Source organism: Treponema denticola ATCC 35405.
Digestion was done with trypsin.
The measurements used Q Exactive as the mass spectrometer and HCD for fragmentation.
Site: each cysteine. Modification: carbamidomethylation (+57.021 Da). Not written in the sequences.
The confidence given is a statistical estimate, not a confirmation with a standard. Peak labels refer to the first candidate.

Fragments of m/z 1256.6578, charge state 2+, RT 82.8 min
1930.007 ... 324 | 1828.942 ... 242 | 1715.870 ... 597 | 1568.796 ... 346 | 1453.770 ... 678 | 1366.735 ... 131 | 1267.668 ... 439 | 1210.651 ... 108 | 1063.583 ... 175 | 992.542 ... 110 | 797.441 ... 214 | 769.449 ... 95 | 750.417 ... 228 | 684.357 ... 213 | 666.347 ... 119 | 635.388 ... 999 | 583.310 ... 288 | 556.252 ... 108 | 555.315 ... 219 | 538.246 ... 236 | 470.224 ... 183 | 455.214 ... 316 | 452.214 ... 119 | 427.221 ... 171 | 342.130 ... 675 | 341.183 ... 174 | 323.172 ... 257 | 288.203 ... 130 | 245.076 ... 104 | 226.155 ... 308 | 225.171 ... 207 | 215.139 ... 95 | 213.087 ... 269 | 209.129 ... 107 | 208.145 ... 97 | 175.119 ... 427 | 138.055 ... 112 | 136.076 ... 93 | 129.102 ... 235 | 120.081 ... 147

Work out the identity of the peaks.
imm(F) at 120.081; y1 at 175.119; b2-H2O at 208.145; b2-NH3 at 209.129; PD internal at 213.087; IT internal at 215.139; b2 at 226.155; DE internal at 245.076; y2 at 288.203; b3-H2O at 323.172; b3 at 341.183; PDE internal at 342.130; b4-H2O at 452.214; PDEI internal at 455.214; b4 at 470.224; a5 at 555.315; b5 at 583.310; y5 at 635.388; b6-H2O at 666.347; b6 at 684.357; y6 at 750.417; a7 at 769.449; b7 at 797.441; y8 at 992.542; y9 at 1063.583; y10 at 1210.651; y11 at 1267.668; y12 at 1366.735; y13 at 1453.770; y14 at 1568.796; y15 at 1715.870; y16 at 1828.942; y17 at 1930.007

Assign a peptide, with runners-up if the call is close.
- KPDEITIFDSVGFALEDFSILR, probability 99%

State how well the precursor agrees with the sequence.
Calculation gives m/z 1256.6521, hence an error of +4.5 ppm.

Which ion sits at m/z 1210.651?
m/z 1210.651 = y10; the last 10 residues (FALEDFSILR), charge 1+.

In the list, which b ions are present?
b2, b3, b4, b5, b6 and b7.

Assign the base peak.
m/z 635.388: y5, the last 5 residues (FSILR), charge 1+.